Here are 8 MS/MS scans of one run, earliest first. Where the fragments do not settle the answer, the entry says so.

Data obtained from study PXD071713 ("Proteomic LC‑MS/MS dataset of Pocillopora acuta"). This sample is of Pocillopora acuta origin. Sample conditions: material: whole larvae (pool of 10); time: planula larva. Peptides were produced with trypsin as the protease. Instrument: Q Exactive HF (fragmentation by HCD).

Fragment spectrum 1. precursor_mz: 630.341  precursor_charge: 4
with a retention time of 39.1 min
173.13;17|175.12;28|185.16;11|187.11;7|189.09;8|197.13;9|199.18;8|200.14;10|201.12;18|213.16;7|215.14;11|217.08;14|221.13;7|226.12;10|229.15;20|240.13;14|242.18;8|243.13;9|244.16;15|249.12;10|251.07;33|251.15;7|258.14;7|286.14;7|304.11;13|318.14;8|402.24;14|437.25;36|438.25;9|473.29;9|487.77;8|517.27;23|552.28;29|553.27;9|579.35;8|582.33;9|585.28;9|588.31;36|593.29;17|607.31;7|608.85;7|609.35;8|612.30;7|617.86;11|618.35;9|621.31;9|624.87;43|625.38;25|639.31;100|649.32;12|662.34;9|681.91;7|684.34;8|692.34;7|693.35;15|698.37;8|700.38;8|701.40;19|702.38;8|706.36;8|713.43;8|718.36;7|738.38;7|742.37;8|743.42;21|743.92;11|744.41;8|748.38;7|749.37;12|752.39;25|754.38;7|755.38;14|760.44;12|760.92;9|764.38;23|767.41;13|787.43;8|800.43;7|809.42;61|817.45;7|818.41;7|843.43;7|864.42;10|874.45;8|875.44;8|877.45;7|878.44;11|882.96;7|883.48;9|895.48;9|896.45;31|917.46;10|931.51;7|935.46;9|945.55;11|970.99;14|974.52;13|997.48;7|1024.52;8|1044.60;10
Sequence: KIKVLGPYTFSIGDTSGLSDYVR as its M+2 isotope, probability 99%
Share of listed intensity explained: 32%
Ions assigned:
y1+	175.12
internal SIG-H2O	240.13
b2+	242.18
internal SIG	258.14
internal IGD	286.14
internal GPY	318.14
y3+	437.25
y4+	552.28
y11++	585.28
b11-NH3++	609.35
b11++	617.86
y5+	639.31
y6+	752.39
b14++	760.44
y7+	809.42
y8-H2O+	878.44
y8+	896.45
b19-NH3++	974.52
y9+	997.48

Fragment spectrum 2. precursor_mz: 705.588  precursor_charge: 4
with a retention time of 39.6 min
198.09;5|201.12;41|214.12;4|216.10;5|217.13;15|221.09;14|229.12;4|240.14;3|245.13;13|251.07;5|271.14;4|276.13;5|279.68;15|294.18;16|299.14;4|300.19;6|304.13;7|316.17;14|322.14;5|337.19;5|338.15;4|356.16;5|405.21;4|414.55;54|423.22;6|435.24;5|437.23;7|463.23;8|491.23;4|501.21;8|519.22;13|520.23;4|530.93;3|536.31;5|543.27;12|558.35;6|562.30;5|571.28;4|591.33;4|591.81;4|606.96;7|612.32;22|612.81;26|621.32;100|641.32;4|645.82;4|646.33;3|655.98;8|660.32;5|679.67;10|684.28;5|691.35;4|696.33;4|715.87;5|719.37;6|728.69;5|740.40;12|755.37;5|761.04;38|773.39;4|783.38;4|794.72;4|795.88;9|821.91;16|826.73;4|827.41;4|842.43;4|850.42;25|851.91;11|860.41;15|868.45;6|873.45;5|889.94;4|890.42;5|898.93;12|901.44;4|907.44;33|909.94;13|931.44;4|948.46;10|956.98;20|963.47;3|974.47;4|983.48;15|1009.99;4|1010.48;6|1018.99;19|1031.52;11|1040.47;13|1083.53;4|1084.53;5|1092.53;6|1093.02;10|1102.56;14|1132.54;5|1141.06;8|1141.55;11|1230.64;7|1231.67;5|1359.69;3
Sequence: YGTGGTPFAFVEFSDPRDAEDAVRGR as its M+2 isotope, probability 99%
Share of listed intensity explained: 59%
Ions assigned:
internal GTG-H2O	198.09
internal VE-CO	201.12
internal GTG	216.10
internal PF-CO	217.13
b2+	221.09
internal VE	229.12
internal PF	245.13
y5++	279.68
b3-H2O+	304.13
internal PFA	316.17
b3+	322.14
y6++	337.19
y11+++	414.55
y8++	437.23
internal PFAF	463.23
b6-H2O+	519.22
y14+++	530.93
y5+	558.35
internal PFAFV	562.30
y16+++	606.96
y11-H2O++	612.32
y11-NH3++	612.81
y11++	621.32
y17+++	655.98
y18+++	679.67
internal PFAFVE	691.35
y19+++	728.69
y20+++	761.04
y21+++	794.72
y14++	795.88
y15++	860.41
y8+	873.45
y16++	909.94
y17-H2O++	974.47
y17++	983.48
y18-H2O++	1009.99
y18-NH3++	1010.48
y18++	1018.99
y19-H2O++	1083.53
y19++	1092.53
y19++ 13C	1093.02
y20-NH3++	1132.54
y20++	1141.06

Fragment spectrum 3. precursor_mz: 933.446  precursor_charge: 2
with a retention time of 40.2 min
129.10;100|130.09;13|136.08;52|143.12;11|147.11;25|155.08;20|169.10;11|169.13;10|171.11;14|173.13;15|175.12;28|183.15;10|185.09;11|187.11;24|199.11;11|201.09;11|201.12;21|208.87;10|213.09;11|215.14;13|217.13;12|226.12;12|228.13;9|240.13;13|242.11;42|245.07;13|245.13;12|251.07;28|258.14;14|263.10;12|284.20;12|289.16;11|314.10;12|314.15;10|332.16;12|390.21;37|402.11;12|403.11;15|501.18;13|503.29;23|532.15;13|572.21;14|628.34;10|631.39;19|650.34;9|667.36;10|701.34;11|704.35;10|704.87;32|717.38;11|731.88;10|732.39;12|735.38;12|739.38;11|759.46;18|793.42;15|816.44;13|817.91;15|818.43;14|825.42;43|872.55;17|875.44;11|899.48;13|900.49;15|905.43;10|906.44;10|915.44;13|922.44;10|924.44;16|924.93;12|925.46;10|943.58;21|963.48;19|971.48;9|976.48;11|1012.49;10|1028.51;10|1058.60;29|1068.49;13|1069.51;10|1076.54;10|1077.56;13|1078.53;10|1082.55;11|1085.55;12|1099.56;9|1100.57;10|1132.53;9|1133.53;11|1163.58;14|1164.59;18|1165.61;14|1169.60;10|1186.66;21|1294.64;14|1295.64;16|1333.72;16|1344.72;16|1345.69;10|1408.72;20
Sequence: DDGDEFQDALQKITGGR as its M+1 isotope, probability 99%
Share of listed intensity explained: 22%
Ions assigned:
y1+	175.12
y3+	289.16
y4+	390.21
b4+	403.11
y5+	503.29
b5+	532.15
y6+	631.39
y12++	667.36
y13++	731.88
y13++ 13C	732.39
y7+	759.46
y15++	817.91
y8+	872.55
y16++	875.44
prec-NH3++	924.44
y9+	943.58
y10+	1058.60
y11+	1186.66
y12+	1333.72

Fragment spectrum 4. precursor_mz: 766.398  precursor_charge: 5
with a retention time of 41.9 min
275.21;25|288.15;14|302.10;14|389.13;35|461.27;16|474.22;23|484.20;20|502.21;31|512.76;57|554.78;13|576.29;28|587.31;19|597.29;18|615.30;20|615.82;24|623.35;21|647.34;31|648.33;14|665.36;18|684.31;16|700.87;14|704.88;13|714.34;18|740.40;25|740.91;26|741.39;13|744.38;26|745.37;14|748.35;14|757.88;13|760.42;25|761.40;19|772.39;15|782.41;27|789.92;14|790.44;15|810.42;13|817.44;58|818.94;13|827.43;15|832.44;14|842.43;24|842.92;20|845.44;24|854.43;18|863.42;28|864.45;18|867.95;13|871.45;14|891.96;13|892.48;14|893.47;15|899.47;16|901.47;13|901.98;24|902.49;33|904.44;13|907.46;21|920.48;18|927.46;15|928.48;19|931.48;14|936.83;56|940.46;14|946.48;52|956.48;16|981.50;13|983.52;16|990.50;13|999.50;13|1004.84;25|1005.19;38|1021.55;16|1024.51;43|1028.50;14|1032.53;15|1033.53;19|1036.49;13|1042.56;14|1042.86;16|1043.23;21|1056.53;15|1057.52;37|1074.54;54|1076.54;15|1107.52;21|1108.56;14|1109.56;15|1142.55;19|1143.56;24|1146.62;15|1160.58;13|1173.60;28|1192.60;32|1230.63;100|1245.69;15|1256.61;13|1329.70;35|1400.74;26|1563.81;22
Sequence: SISGEDLLGM(ox)PTAQLHKAEVAVYAVGVQEGLADADKK as its M+1 isotope, probability 90% or SISGEDLLGMP(ox)TAQLHKAEVAVYAVGVQEGLADADKK as its M+1 isotope, probability 5%
Same sequence; the site is what is uncertain.
Share of listed intensity explained: 41%
Ions assigned, assuming the first:
y2+	275.21
b3+	288.15
internal GED	302.10
internal SGED	389.13
y4+	461.27
b5+	474.22
y5+	576.29
y11++	587.31
y12++	615.82
y6+	647.34
y13++	665.36
b7-H2O+	684.31
y14++	700.87
y7+	760.42
y15++	782.41
y8+	817.44
b9-H2O+	854.43
y9-H2O+	928.48
y27+++	936.83
y9+	946.48
y19++	981.50
y29+++	1004.84
y30+++	1042.56
y10-H2O+	1056.53
y10-NH3+	1057.52
y10+	1074.54
y11+	1173.60
y12+	1230.63
y13+	1329.70
y14+	1400.74
y15+	1563.81

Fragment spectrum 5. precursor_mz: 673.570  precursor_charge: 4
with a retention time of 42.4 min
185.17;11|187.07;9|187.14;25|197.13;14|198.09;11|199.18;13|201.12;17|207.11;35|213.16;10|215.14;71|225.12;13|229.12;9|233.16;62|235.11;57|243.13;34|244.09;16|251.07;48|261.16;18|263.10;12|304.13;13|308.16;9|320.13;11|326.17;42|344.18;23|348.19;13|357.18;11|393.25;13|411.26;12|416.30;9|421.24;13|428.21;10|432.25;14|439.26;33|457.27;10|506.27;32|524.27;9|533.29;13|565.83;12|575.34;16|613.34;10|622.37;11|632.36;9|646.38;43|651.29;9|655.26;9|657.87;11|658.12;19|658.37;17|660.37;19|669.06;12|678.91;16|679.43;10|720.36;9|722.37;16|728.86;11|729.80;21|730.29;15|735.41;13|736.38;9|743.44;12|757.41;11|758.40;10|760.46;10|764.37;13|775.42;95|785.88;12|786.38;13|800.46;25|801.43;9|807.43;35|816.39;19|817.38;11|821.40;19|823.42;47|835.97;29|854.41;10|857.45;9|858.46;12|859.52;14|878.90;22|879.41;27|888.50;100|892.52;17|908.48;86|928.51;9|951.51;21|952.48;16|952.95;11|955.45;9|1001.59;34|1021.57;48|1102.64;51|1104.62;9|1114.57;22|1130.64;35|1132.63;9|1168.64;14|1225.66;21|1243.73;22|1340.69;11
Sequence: QNPDRGISDCFQDVYKTCIPSFR as its M+2 isotope, probability 60% or QN[+0.9840]PDRGISDCFQDVYKTCIPSFR as its M+1 isotope, probability 20% or Q[+0.9840]NPDRGISDCFQDVYKTCIPSFR as its M+1 isotope, probability 10%
The extra dalton could be deamidation or an isotope peak.
Ions assigned, assuming the first:
y4+	506.27
b6-NH3+	651.29
y12-NH3++	720.36
y6+	722.37
y12++	728.86
b13-H2O++	729.80
b13-NH3++	730.29
b7-NH3+	764.37
y21+++	816.39
y7+	823.42
y22+++	854.41
y8+	951.51
y9+	1114.57

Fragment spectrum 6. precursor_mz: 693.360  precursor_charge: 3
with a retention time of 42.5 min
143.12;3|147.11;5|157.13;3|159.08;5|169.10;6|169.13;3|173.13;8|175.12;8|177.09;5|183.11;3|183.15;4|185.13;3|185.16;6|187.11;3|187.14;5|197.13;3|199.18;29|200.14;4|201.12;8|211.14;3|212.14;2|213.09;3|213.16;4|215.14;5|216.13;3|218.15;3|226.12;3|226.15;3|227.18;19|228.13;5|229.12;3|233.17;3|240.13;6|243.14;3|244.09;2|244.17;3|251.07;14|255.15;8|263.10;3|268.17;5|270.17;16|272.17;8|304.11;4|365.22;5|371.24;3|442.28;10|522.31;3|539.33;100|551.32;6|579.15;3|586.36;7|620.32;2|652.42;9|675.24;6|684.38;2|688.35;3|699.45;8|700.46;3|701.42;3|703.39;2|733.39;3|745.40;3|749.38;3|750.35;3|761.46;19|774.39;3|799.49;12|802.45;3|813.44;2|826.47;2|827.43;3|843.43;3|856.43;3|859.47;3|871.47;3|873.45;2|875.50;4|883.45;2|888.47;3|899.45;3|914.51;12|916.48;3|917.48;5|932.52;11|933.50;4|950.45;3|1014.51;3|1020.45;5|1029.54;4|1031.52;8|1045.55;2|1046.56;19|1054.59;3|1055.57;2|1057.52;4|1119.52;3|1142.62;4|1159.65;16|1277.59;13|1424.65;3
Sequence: ASVSKLICDNMDFIPAVPR as its M+2 isotope, probability 90%
Ions assigned:
b2+	159.08
internal PA	169.10
internal VP-CO	169.13
y1+	175.12
internal IP-CO	183.15
internal SV	187.11
internal VP	197.13
internal LI-CO	199.18
internal IP	211.14
internal SK	216.13
internal LI	227.18
b5-H2O++	228.13
b3-H2O+	240.13
y2-NH3+	255.15
internal DF	263.10
internal PAV	268.17
y5++	270.17
y2+	272.17
internal PAVP	365.22
y3+	371.24
y4+	442.28
y5-NH3+	522.31
y5+	539.33
b6+	586.36
y6+	652.42
b7+	699.45
y7+	799.49
b8+	802.45
y8+	914.51
b9+	917.48
b10-NH3+	1014.51
b10+	1031.52
y9+	1045.55
b12+	1277.59
b13+	1424.65

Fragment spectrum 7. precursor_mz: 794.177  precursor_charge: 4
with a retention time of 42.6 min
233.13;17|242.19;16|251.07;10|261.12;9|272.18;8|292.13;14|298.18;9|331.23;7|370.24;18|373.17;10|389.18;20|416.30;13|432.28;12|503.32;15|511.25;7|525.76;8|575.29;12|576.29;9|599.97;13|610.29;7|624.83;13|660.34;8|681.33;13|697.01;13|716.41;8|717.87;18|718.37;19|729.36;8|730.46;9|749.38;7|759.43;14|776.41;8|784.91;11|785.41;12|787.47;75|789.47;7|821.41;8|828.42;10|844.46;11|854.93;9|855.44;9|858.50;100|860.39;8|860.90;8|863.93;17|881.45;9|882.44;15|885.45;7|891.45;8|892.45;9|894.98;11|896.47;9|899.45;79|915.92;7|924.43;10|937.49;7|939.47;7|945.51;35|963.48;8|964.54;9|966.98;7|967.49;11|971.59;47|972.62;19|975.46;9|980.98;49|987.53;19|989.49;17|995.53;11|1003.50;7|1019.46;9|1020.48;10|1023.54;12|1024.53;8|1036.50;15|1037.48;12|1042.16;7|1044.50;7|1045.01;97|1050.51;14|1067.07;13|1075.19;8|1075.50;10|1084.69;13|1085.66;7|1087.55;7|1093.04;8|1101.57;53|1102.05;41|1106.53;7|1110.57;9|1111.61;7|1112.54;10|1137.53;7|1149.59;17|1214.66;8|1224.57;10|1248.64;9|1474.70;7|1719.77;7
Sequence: LKQPWKSEFTDHASAAYQILAGNLATAIK as its M+1 isotope, probability 99%
Share of listed intensity explained: 48%
Ions assigned:
b2+	242.19
internal YQ	292.13
y3+	331.23
b3+	370.24
y4+	432.28
y5+	503.32
b15+++	576.29
b16+++	599.97
b18+++	697.01
b12++	749.38
y15++	759.43
b13++	784.91
b13++ 13C	785.41
y8+	787.47
b14++	828.42
b15-H2O++	854.93
y9+	858.50
b15++	863.93
b16++	899.45
y10+	971.59
b17++	980.98
b18-NH3++	1036.50
b18++	1045.01
b19-NH3++	1093.04
b19++	1101.57
b20-NH3++	1149.59

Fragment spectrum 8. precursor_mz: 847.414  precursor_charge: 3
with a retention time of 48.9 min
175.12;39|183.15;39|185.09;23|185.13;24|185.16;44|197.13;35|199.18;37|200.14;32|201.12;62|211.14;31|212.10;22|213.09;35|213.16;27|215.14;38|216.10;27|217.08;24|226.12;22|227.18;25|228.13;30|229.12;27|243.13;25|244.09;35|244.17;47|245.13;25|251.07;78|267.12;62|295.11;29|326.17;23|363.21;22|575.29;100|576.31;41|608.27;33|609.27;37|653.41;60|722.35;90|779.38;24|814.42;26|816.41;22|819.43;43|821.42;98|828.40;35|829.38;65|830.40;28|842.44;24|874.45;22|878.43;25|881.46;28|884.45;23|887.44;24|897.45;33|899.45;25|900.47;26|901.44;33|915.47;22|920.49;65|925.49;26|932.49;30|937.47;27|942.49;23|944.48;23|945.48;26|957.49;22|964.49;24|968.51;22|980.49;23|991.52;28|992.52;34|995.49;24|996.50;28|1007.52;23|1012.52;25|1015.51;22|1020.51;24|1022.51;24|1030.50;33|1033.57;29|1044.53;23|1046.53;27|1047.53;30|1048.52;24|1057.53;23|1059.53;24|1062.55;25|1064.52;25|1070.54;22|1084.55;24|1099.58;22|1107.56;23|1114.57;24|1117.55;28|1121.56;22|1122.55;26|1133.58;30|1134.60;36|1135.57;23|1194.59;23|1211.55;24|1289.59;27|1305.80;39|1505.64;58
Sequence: MYFGFRVESGDSELVVFPDLCK as its M+2 isotope, probability 90%
Ions assigned:
a2+	267.12
b2+	295.11
y3+	363.21
y5+	575.29
y6+	722.35
y7+	821.42
b7+	901.44
y8+	920.49
y18++	1020.51
y9+	1033.57
y20++	1122.55
b13+	1505.64